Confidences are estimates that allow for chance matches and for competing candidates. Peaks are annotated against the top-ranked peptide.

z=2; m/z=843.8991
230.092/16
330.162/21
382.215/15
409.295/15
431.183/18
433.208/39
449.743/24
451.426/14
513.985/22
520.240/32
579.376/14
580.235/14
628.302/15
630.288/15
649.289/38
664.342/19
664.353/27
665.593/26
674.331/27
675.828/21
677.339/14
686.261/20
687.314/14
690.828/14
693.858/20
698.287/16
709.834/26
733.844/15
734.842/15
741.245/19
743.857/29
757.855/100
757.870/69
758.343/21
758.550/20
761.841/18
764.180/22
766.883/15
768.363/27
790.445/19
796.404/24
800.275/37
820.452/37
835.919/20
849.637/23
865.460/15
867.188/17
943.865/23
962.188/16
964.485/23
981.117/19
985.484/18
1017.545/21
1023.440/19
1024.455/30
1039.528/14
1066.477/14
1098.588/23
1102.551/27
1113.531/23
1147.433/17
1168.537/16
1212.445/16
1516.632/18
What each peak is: 433.208 [y4]; 520.240 [y5]; 649.289 [y6]; 1023.440 [y9]; 664.353 [b7]; 757.855 [b14^2]; 758.343 [y14-NH3^2]
Rank 1: GPARGPQPNYESPYPG
ID confidence: fairly high, 90%
Mass error: +2.3 ppm
Intensity explained: 19%
Bonds covered: 5 of 15
From protein: SEC24 homolog C, COPII coat complex component (Sec24c, G3X972)
Position in protein: 289-304
Protein's organism: Mus musculus
Residues whose order the peaks leave open: G1-Q7, P8-Y10, P13-Y14, P15-G16

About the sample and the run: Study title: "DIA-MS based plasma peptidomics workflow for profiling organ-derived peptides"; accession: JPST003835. The sample was taken from Mus musculus. These are peptides measured without any protease digest. For these measurements the instrument was timsTOF HT.